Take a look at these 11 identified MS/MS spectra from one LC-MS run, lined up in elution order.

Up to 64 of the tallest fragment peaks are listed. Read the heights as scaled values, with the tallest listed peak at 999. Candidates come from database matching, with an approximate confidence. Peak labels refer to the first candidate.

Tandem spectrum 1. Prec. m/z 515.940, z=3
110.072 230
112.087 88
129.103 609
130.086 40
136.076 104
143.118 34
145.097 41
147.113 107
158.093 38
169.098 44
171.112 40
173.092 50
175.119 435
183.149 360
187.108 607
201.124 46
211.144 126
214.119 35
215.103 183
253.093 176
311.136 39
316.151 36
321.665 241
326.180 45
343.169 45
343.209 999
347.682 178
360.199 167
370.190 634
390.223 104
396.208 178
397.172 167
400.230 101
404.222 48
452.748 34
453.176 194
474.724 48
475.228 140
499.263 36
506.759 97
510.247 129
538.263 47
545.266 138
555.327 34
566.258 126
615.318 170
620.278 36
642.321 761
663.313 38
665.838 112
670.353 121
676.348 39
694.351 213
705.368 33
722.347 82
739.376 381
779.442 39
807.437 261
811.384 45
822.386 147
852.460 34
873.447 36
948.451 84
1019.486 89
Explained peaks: 175.119: y1 +R; 343.209: y3 +PA; 545.266: y5 +SD; 642.321: y6 +P; 321.665: y6^2; 739.376: y7 +P; 370.190: y7^2; 852.460: y8 +L; 694.351: b6; 347.682: b6^2; 807.437: b7 +L; 404.222: b7^2; 452.748: b8^2 +P; 158.093: y1-NH3; 326.180: y3-NH3; 722.347: y7-NH3; 676.348: b6-H2O; 779.442: a7; 169.098: internal PA; 183.149: internal LP-CO; 211.144: internal LP; 253.093: internal HD; 397.172: internal PPSD; 453.176: internal AEHD; 110.072: imm H; 112.087: imm R-NH3
Candidates, best first:
  LKAEHDLPPSDPAR | 0.90
Explained intensity: 59%
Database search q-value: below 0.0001
Protein match: chorismate mutase (Pden_3880, A1B8V2)
Precursor neutral mass: 1544.798 Da
Stretches of unproven order: L1-D6, S10-D11, P12-A13

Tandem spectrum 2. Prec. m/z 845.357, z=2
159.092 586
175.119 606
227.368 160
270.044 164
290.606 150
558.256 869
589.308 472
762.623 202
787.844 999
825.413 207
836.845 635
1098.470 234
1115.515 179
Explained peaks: 175.119: y1 +R; 589.308: y4 +ERE; 1115.515: y9; 558.256: y9^2; 787.844: y13^2; 1098.470: y9-NH3; 836.845: prec-NH3^2; 159.092: imm W
Candidates, best first:
  DSGWEPANEDERER | 0.90
Explained intensity: 84%
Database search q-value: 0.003
Protein match: 3-oxoacyl-[acyl-carrier-protein] synthase 2 (Pden_2904, A1B644)
Precursor neutral mass: 1688.699 Da
Stretches of unproven order: S2-E5, P6-D10, E11-E13

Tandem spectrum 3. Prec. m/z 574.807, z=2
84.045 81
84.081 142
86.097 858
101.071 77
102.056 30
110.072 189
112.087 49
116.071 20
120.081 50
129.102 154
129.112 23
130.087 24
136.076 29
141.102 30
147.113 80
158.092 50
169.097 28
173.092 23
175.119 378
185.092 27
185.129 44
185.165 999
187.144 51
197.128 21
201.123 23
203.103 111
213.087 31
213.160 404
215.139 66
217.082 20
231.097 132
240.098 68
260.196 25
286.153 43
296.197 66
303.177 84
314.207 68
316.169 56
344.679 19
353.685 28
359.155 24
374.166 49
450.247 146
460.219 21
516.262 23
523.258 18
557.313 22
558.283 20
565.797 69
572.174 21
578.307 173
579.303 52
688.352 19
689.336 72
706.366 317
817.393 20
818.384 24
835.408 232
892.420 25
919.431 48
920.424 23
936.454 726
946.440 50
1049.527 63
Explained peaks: 175.119: y1 +R; 303.177: y2 +Q; 450.247: y3 +F; 578.307: y4 +Q; 706.366: y5 +Q; 353.685: y5^2; 835.408: y6 +E; 936.454: y7 +T; 1049.527: y8 +L; 213.160: b2 +VL; 314.207: b3 +T; 158.092: y1-NH3; 286.153: y2-NH3; 689.336: y5-NH3; 817.393: y6-H2O; 818.384: y6-NH3; 919.431: y7-NH3; 460.219: y7-NH3^2; 516.262: y8-H2O^2; 296.197: b3-H2O; 185.165: a2; 565.797: prec-H2O^2; 187.144: internal LT-CO; 197.128: internal LT-H2O; 203.103: internal TE-CO; 213.087: internal TE-H2O; 215.139: internal LT; 231.097: internal TE; 359.155: internal TEQ; 84.045: imm E-H2O; 86.097: imm L/I; 101.071: imm Q; 102.056: imm E; 112.087: imm R-NH3; 120.081: imm F; 129.112: imm R
Candidates, best first:
  VLTEQQFQR | 0.99
Explained intensity: 81%
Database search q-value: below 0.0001
Protein match: Nif-specific regulatory protein (Pden_4127, A1B9J7)
Precursor neutral mass: 1147.599 Da
Stretches of unproven order: none

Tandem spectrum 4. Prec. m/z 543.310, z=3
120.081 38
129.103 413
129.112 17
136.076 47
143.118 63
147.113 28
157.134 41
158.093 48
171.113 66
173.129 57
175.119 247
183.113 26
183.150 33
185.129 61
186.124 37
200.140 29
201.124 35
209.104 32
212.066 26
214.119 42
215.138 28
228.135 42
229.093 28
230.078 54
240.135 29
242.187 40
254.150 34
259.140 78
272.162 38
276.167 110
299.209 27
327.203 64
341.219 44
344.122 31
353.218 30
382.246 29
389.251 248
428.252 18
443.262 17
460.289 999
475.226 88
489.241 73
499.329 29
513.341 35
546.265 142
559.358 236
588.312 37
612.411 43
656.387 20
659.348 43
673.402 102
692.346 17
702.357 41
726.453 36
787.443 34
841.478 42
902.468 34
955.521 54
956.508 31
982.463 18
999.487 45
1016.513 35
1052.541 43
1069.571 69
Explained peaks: 175.119: y1 +R; 276.167: y2 +T; 389.251: y3 +L; 460.289: y4 +A; 559.358: y5 +V; 673.402: y6 +N; 787.443: y7 +N; 902.468: y8 +D; 1016.513: y9 +N; 242.187: b2 +IK; 299.209: b3 +G; 513.341: b5 +LT; 612.411: b6 +V; 726.453: b7 +N; 841.478: b8 +D; 955.521: b9 +N; 1069.571: b10 +N; 158.093: y1-NH3; 259.140: y2-NH3; 186.124: y3-H2O^2; 443.262: y4-NH3; 999.487: y9-NH3; 1052.541: b10-NH3; 143.118: internal GL-CO; 157.134: internal AL-CO; 171.113: internal GL; 173.129: internal TV-CO; 183.113: internal TV-H2O; 185.129: internal AL; 201.124: internal TV; 214.119: internal VN; 215.138: internal LT; 229.093: internal NN; 230.078: internal ND; 254.150: internal GLT-H2O; 272.162: internal GLT; 344.122: internal NDN; 428.252: internal LTVN; 129.112: imm R
Candidates, best first:
  IKGLTVNDNNVALTR | 0.95
Explained intensity: 70%
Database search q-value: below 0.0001
Precursor neutral mass: 1626.908 Da
Stretches of unproven order: I1-K2, L4-T5

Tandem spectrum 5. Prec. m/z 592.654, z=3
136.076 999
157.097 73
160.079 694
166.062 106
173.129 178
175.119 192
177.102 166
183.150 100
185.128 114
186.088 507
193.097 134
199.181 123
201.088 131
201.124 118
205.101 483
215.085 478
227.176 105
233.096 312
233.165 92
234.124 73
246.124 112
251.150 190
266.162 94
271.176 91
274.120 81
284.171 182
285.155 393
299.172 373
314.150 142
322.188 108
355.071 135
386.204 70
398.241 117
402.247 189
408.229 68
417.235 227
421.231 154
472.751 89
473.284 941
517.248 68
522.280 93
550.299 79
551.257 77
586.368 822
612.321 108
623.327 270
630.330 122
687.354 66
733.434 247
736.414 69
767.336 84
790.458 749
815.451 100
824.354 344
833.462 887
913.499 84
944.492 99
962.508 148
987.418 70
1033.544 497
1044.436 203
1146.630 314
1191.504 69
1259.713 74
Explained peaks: 284.171: y2 +HK; 421.231: y3 +H; 522.280: y4 +T; 623.327: y5 +T; 736.414: y6 +L; 833.462: y7 +P; 417.235: y7^2; 962.508: y8 +E; 1033.544: y9 +A; 1146.630: y10 +I; 1259.713: y11 +I; 233.096: b2 +MT; 517.248: b5 +VGQ; 630.330: b6 +I; 266.162: y2-H2O; 815.451: y7-H2O; 408.229: y7-H2O^2; 944.492: y8-H2O; 472.751: y8-H2O^2; 215.085: b2-H2O; 314.150: b3-H2O; 612.321: b6-H2O; 205.101: a2; 285.155: internal VGQ; 299.172: internal GQI; 386.204: internal TVGQ; 398.241: internal VGQI; 550.299: internal PLTTH; 687.354: internal PLTTHH
Candidates, best first:
  MTVGQIIAEPLTTHHK | 0.99
Explained intensity: 42%
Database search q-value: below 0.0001
Protein match: Oligopeptide/dipeptide ABC transporter, ATPase subunit (Pden_1324, A1B1N5)
Precursor neutral mass: 1774.940 Da
Stretches of unproven order: M1-T2, V3-Q5, H15-K16
Probably mixed in: IHADNTDGYGFIANIR [z=3] - 175.119: y1; 251.150: b2; 322.188: b3; 402.247: y3; 473.284: y4; 551.257: b5; 586.368: y5; 733.434: y6; 767.336: b7; 790.458: y7; 824.354: b8; 987.418: b9; 1044.436: b10; 1191.504: b11

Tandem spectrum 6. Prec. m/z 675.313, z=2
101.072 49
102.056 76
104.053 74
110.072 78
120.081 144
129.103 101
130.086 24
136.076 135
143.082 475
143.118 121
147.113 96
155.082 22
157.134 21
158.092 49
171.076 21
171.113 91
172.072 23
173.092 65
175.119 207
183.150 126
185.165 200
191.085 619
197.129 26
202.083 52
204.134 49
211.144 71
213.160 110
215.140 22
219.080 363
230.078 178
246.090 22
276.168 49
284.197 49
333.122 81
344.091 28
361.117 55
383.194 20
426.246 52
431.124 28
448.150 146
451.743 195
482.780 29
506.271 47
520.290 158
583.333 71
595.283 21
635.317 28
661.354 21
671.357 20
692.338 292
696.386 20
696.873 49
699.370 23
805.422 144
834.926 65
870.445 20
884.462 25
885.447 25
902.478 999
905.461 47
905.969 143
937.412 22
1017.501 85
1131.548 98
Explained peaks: 175.119: y1 +R; 276.168: y2 +T; 520.290: y4 +ML; 635.317: y5 +D; 692.338: y6 +G; 805.422: y7 +L; 902.478: y8 +P; 451.743: y8^2; 1017.501: y9 +D; 1131.548: y10 +N; 219.080: b2 +SM; 333.122: b3 +N; 448.150: b4 +D; 158.092: y1-NH3; 884.462: y8-H2O; 885.447: y8-NH3; 431.124: b4-NH3; 191.085: a2; 143.118: internal LG-CO; 171.113: internal LG; 183.150: internal PL-CO; 197.129: internal LT-H2O; 202.083: internal ND-CO; 211.144: internal PL; 215.140: internal LT; 230.078: internal ND; 246.090: internal MN; 361.117: internal MND; 383.194: internal DPLG; 104.053: imm M
Candidates, best first:
  SMNDPLGDMLTR | 0.99
Explained intensity: 65%
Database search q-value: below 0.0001
Protein match: Small ribosomal subunit protein uS8 (rpsH, A1B041)
Precursor neutral mass: 1348.611 Da
Stretches of unproven order: S1-M2, M9-L10

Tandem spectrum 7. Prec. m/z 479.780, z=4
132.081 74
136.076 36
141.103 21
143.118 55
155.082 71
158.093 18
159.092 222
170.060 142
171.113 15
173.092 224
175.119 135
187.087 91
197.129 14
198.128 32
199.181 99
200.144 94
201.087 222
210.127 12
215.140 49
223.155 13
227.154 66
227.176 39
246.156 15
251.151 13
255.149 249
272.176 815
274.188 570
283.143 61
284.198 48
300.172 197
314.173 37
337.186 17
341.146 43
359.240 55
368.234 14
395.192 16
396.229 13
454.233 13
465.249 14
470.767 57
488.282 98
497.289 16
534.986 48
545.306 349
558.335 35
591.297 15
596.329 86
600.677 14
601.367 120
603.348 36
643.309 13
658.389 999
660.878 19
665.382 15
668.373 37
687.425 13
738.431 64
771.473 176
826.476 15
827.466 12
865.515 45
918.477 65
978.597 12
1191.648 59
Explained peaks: 175.119: y1 +R; 274.188: y2 +V; 488.282: y4 +VD; 601.367: y5 +I; 738.431: y6 +H; 1191.648: y10; 596.329: y10^2; 497.289: y13^3 +GIK; 534.986: y14^3 +L; 201.087: b2 +AE; 314.173: b3 +L; 158.093: y1-NH3; 173.092: a2; 284.198: internal LLG; 341.146: internal PEN; 454.233: internal PENI; 465.249: internal HIVD
Candidates, best first:
  AELLGIKPENIHIVDVR | 0.99
Explained intensity: 29%
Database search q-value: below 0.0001
Protein match: Argininosuccinate synthase (argG, A1AZB7)
Precursor neutral mass: 1915.091 Da
Stretches of unproven order: A1-E2, G5-K7, P8-I11, V14-D15

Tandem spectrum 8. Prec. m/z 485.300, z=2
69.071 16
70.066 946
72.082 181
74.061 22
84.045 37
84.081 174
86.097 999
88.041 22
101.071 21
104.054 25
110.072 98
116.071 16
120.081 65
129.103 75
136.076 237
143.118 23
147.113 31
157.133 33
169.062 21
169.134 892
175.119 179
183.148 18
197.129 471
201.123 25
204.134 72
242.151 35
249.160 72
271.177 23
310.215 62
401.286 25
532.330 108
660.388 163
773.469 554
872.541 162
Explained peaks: 175.119: y1 +R; 401.286: y3 +IL; 532.330: y4 +M; 660.388: y5 +Q; 773.469: y6 +L; 872.541: y7 +V; 197.129: b2 +PV; 310.215: b3 +L; 271.177: y2-NH3; 169.134: a2; 242.151: internal LQ; 70.066: imm P; 72.082: imm V; 84.045: imm Q-NH3; 86.097: imm L/I; 101.071: imm Q; 104.054: imm M
Candidates, best first:
  PVLQMILR | 0.90
Explained intensity: 83%
Precursor neutral mass: 968.585 Da
Stretches of unproven order: none

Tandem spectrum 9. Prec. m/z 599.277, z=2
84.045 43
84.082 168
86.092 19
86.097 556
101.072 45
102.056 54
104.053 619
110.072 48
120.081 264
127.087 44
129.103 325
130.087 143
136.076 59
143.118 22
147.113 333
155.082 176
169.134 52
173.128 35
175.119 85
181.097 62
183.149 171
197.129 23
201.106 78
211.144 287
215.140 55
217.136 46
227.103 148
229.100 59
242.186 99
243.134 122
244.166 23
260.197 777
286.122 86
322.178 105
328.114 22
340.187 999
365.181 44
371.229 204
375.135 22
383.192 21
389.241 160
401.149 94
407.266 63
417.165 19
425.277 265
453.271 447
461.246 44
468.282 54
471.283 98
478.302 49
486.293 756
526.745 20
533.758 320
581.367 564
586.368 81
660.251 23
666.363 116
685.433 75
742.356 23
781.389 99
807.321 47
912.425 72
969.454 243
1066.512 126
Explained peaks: 147.113: y1 +K; 260.197: y2 +L; 407.266: y3 +F; 478.302: y4 +A; 666.363: y6 +GM; 781.389: y7 +D; 912.425: y8 +M; 969.454: y9 +G; 1066.512: y10 +P; 533.758: y10^2; 229.100: b2 +MP; 286.122: b3 +G; 417.165: b4 +M; 129.103: y1-H2O; 130.087: y1-NH3; 242.186: y2-H2O; 201.106: a2; 375.135: internal DGMA; 401.149: internal PGMD; 84.082: imm K-NH3; 86.097: imm L/I; 104.053: imm M; 120.081: imm F
Candidates, best first:
  MPGMDGMAFLK | 0.99
Explained intensity: 45%
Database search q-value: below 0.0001
Protein match: Two component, sigma54 specific, transcriptional regulator, Fis family (Pden_2964, A1B6A4)
Precursor neutral mass: 1196.539 Da
Stretches of unproven order: G6-M7

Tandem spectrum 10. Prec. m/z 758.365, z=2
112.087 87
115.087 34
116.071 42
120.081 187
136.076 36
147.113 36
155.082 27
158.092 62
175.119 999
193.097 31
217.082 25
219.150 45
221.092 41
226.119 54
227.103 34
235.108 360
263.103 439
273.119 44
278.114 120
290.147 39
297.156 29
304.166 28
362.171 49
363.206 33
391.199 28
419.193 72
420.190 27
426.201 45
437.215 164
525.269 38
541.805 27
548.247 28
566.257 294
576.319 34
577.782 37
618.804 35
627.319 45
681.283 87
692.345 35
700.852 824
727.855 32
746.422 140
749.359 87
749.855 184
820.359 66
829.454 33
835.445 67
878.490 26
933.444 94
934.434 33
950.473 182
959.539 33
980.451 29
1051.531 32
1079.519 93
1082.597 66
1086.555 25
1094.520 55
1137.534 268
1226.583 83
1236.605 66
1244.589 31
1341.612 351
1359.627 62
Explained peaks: 175.119: y1 +R; 290.147: y2 +D; 437.215: y3 +F; 681.283: y5 +DE; 577.782: y9^2; 627.319: y10^2 +V; 700.852: y11^2 +F; 263.103: b2 +DF; 362.171: b3 +V; 419.193: b4 +G; 566.257: b5 +F; 835.445: b7 +LR; 950.473: b8 +D; 1079.519: b9 +E; 1226.583: b10 +F; 1341.612: b11 +D; 158.092: y1-NH3; 273.119: y2-NH3; 420.190: y3-NH3; 820.359: y6-NH3; 1137.534: y9-NH3; 1236.605: y10-NH3; 618.804: y10-NH3^2; 692.345: y11-NH3^2; 548.247: b5-H2O; 933.444: b8-NH3; 235.108: a2; 391.199: a4; 749.359: prec-H2O^2; 749.855: prec-NH3^2; 304.166: internal FVG; 112.087: imm R-NH3; 120.081: imm F
Candidates, best first:
  DFVGFLRDEFDR | 0.99
Explained intensity: 81%
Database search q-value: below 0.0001
Protein match: Aminopyrimidine aminohydrolase (Pden_3673, A1B896)
Precursor neutral mass: 1514.715 Da
Stretches of unproven order: L6-R7

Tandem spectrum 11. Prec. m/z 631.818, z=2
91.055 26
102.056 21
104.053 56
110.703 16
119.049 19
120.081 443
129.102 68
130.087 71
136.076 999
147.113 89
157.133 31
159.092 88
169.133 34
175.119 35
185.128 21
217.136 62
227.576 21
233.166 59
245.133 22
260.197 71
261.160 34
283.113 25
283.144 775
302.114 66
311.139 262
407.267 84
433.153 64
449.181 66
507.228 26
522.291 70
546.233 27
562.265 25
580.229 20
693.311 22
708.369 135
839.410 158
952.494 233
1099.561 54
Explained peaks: 147.113: y1 +K; 260.197: y2 +I; 407.267: y3 +F; 522.291: y4 +D; 708.369: y5 +W; 839.410: y6 +M; 952.494: y7 +L; 1099.561: y8 +F; 311.139: b2 +YF; 129.102: y1-H2O; 130.087: y1-NH3; 283.144: a2; 217.136: internal LM-CO; 233.166: internal FL-CO; 245.133: internal LM; 261.160: internal FL; 302.114: internal WD; 433.153: internal MWD; 449.181: internal WDF; 546.233: internal LMWD; 562.265: internal WDFI; 104.053: imm M; 120.081: imm F; 136.076: imm Y; 159.092: imm W
Candidates, best first:
  YFLMWDFIK | 0.99
Explained intensity: 93%
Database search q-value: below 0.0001
Protein match: NADH-quinone oxidoreductase subunit I (nuoI, A1B486)
Precursor neutral mass: 1261.621 Da
Stretches of unproven order: none

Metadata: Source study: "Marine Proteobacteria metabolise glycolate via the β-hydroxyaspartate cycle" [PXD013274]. In terms of species, the sample is from Paracoccus denitrificans PD1222. Experimental condition: strain: PD1222; material: cells; time: mid-exponential phase; extract: SDS lysate, tryptic peptides (SP3). The proteins had been digested by trypsin. MS/MS acquired on Q Exactive.